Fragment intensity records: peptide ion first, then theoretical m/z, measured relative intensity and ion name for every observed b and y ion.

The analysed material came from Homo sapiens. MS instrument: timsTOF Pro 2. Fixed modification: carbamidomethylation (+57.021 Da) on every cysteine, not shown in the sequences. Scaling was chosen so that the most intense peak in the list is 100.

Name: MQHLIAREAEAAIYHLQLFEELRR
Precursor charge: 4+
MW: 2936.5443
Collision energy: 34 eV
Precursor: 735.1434
mass/charge|Int.|annotation
397.165|45.2|b3
510.249|45.9|b4
602.346|27.4|y9(2+)
623.333|18.5|b5
661.338|61.5|b12(2+)
670.875|100.0|y10(2+)
808.949|42.2|y12(2+)
867.941|15.6|b15(2+)
944.507|43.7|y15(2+)
1050.551|29.6|b9

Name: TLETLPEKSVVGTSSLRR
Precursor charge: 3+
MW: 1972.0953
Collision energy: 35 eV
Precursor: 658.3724
mass/charge|Int.|annotation
344.182|34.1|b3
445.229|23.4|b4
500.271|22.6|b9(2+)
531.307|38.3|y10(2+)
558.313|18.0|b5
595.354|17.2|y11(2+)
618.368|26.0|y5
659.875|28.3|y12(2+)
708.402|100.0|y13(2+)
764.944|26.8|y14(2+)
776.437|17.2|y7
784.409|20.7|b7
815.468|34.1|y15(2+)
879.989|62.5|y16(2+)
936.531|42.1|y17(2+)
974.574|10.3|y9
1415.797|16.5|y13

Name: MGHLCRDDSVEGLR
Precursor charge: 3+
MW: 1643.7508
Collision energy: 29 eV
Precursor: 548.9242
mass/charge|Int.|annotation
474.267|45.2|y4
493.203|11.9|b8(2+)
536.719|81.0|b9(2+)
603.780|100.0|y10(2+)
660.322|71.4|y11(2+)
660.367|76.2|y6
757.362|82.1|y13(2+)
775.394|50.0|y7

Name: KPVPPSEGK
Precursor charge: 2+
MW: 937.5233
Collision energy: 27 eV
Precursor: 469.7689
mass/charge|Int.|annotation
325.223|94.4|b3
517.262|70.8|y5
614.314|100.0|y6
713.383|64.1|y7
735.404|55.1|b7
792.425|69.7|b8
810.436|93.3|y8

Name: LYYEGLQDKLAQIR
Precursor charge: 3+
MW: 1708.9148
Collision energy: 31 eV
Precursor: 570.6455
mass/charge|Int.|annotation
486.285|64.5|y8(2+)
487.299|37.1|y4
571.338|39.5|y10(2+)
600.383|37.1|y5
635.859|100.0|y11(2+)
717.391|66.1|y12(2+)
728.478|48.4|y6
798.923|53.2|y13(2+)
843.505|70.9|y7
971.563|41.9|y8
982.452|15.3|b8
1084.647|28.2|y9
1141.669|29.0|y10
1270.711|49.2|y11
1422.726|54.8|b12

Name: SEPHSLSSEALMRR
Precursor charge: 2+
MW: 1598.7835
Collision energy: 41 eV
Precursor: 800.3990
mass/charge|Int.|annotation
646.382|100.0|y5
825.374|79.2|b8
954.416|45.8|b9
1062.572|45.8|y9
1138.537|72.2|b11
1425.679|73.6|b13

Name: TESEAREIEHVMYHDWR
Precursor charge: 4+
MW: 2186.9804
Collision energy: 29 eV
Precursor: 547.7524
mass/charge|Int.|annotation
318.130|30.8|b3
361.198|41.9|y2
447.172|55.6|b4
454.198|90.6|y6(2+)
476.225|60.7|y3
503.732|87.2|y7(2+)
572.261|100.0|y8(2+)
591.773|90.6|b10(2+)
613.284|76.9|y4
636.783|65.8|y9(2+)
641.307|60.7|b11(2+)
693.325|89.7|y10(2+)
776.347|63.2|y5
803.353|42.7|b7
907.388|68.4|y6
916.437|58.1|b8
1006.456|54.7|y7
1007.442|36.7|b16(2+)
1045.480|61.5|b9
1182.539|50.4|b10
1272.558|9.4|y9

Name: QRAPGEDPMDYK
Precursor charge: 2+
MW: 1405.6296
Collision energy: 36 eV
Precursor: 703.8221
mass/charge|Int.|annotation
285.167|18.3|b2
310.176|78.9|y2
356.204|95.4|b3
425.203|75.2|y3
556.244|66.1|y4
639.321|8.3|b6
653.296|89.9|y5
754.348|100.0|b7
768.323|72.5|y6
851.401|24.8|b8
954.387|27.5|y8
982.441|91.7|b9
1051.440|49.5|y9
1097.468|54.2|b10
1122.477|27.5|y10
1260.531|16.5|b11

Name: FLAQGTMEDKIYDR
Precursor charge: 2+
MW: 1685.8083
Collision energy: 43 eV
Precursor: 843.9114
mass/charge|Int.|annotation
332.197|50.6|b3
453.209|100.0|y3
517.277|27.1|b5
694.388|45.7|y5
1069.498|80.2|y8
1170.546|79.0|y9
1227.567|11.1|y10
1426.663|77.8|y12